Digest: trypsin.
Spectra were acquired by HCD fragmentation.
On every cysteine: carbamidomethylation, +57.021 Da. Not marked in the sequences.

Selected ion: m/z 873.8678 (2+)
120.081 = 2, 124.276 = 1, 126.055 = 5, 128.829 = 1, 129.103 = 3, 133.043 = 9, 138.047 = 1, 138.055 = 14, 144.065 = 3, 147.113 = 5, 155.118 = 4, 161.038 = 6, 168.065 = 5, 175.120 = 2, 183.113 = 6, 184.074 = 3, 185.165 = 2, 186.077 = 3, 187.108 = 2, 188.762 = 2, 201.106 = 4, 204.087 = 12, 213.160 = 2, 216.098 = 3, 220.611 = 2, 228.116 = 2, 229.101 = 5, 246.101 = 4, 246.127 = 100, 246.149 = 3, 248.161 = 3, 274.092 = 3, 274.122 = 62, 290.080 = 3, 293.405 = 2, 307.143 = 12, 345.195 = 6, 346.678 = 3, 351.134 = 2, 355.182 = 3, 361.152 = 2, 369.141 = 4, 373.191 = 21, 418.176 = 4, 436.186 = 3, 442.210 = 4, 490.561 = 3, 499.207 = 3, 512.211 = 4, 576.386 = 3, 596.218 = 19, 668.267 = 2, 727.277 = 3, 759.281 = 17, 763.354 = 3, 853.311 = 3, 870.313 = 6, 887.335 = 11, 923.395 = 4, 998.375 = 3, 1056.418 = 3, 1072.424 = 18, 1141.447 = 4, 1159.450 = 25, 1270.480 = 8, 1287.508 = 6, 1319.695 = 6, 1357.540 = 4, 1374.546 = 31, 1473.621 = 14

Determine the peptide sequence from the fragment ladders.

The precursor m/z of 873.8678 at charge 2+ translates to a neutral mass of 1745.721 Da.

From the C-terminus, the y series, with water plus one proton (19.018) as its origin:
y1 147.113: +128.095 = K
y2 307.143: +160.030 = C(+57.02)
y3 436.186: +129.043 = E
y4 596.218: +160.032 = C(+57.02)
y5 759.281: +163.063 = Y
y6 887.335: +128.054 = Q
y8 1072.424: +185.089 = a gap that fits A + N, or G + Q (order open)
y9 1159.450: +87.026 = S
y10 1287.508: +128.058 = Q
y11 1374.546: +87.038 = S
y12 1473.621: +99.075 = V
Gap from the last y ion to MH+: 273.11 = a gap that fits C(+57.02) + L/I, or S + W (order open)

b ions: N-terminus first, starting mass one proton (1.007):
b2 274.122: +273.115 = a gap that fits C(+57.02) + L/I, or S + W (order open)
b3 373.191: +99.069 = V

That gives [gap 273.115]VSQS[gap 185.089]QYCECK; these steps do not settle the rest.

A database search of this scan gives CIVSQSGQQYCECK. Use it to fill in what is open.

C[+57.0215]I weighs 273.115, for the gap of 273.115.
GQ weighs 185.080, for the gap of 185.089.
Total: 1745.717 Da calculated, 1745.721 Da from the precursor.

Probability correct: 0.99
Labelled peaks: 147.113 y1, 307.143 y2, 436.186 y3, 596.218 y4, 759.281 y5, 887.335 y6, 1072.424 y8, 1159.450 y9, 1287.508 y10, 1374.546 y11, 1473.621 y12, 274.122 b2, 373.191 b3, 129.103 y1-H2O, 418.176 y3-H2O, 870.313 y6-NH3, 998.375 y7-NH3, 1141.447 y9-H2O, 1270.480 y10-NH3, 355.182 b3-H2O, 442.210 b4-H2O, 133.043 a1, 246.127 a2, 345.195 a3, 185.165 internal IV-CO, 187.108 internal VS, 213.160 internal IV, 216.098 internal SQ, 290.080 internal CE